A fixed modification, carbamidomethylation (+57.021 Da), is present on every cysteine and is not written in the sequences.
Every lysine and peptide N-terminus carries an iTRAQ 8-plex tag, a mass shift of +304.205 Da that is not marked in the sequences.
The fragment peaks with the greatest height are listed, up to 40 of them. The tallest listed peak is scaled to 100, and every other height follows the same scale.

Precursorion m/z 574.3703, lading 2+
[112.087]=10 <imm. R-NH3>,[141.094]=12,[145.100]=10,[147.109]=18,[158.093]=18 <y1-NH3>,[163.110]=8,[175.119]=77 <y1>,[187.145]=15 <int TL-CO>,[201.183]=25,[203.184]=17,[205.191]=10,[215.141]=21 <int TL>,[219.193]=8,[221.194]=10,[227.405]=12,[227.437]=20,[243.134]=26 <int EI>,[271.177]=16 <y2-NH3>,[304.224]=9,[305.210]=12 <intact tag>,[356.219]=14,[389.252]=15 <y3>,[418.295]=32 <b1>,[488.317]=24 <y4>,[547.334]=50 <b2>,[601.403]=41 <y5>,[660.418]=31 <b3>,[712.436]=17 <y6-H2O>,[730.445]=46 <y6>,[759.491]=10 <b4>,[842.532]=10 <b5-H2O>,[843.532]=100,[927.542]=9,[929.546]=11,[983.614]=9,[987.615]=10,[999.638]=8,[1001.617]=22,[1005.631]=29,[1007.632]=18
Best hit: IEIVTLR
ID confidence: good, 95%
Modifications: only the fixed ones
Molecular formula: C45[13C]7H94N13[15N]O14
Mass error: -1.6 ppm
Intensity explained: 55%
Neutral mass: 1146.726 Da

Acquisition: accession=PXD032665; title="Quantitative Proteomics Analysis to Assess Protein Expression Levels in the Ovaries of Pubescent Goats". The analysed material came from Capra hircus. Experimental condition: strain: Anhui white goat; material: ovary; itraq mix: prepubertal and pubertal ovaries. The proteins had been digested by trypsin. Recorded on Q Exactive HF.